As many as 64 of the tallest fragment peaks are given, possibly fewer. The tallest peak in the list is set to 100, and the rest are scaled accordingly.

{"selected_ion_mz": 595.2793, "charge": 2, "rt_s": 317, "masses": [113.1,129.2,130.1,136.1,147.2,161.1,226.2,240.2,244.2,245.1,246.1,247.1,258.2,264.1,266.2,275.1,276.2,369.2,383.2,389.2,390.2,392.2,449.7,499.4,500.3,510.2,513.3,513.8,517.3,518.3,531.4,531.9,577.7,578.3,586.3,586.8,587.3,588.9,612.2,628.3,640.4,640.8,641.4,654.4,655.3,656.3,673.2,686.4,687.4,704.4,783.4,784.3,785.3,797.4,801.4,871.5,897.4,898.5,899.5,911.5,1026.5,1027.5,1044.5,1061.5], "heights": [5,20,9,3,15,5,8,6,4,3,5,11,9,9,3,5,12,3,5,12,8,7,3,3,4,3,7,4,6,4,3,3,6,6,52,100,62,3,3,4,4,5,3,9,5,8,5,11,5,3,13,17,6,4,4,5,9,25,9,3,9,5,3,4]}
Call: QYDEHQIEK
Posterior probability: 99%
Could also be: -
Mods: none; Calculated mass: 1188.5411 Da; Precursor mass error: +2.5 ppm; Matched intensity: 46%; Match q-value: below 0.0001; Protein match: Ketol-acid reductoisomerase (NADP(+)) (ilvC, A9A2E4); Protein's organism: Nitrosopumilus maritimus; Precursor neutral mass: 1188.544 Da; Order not shown by the fragments: D3-E4
Fragment matches: p-H2O(2+) 586.3, y7 898.5, y1-H2O 129.2, b6-NH3 784.3, y1 147.2, y6 or b6-H2O 783.4, y3 389.2, y2 276.2, y2-H2O 258.2, y5 654.4, a2 264.1, b8-NH3 1026.5, b7-NH3 897.4, y7 iso1 899.5, b5-NH3 656.3, b6-NH3 iso1 785.3, y4 517.3, b2-NH3 275.1, b8-NH3 iso1 1027.5, b5 673.2, b6 801.4, y8 1061.5, y4-NH3 500.3, y8(2+) 531.4, y7(2+) 449.7, y8-NH3 1044.5, y4-H2O 499.4, imm Y 136.1

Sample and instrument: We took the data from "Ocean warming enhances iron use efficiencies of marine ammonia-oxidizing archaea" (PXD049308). The sample derives from Nitrosopumilus maritimus SCM1. Conditions of this sample: strain: SCM1; material: whole cells; medium: trace metal clean medium with 1 mM ammonia. Digestion protease: trypsin. MS used: Orbitrap Fusion. MS2 resolution: low (0.5 m/z tolerance).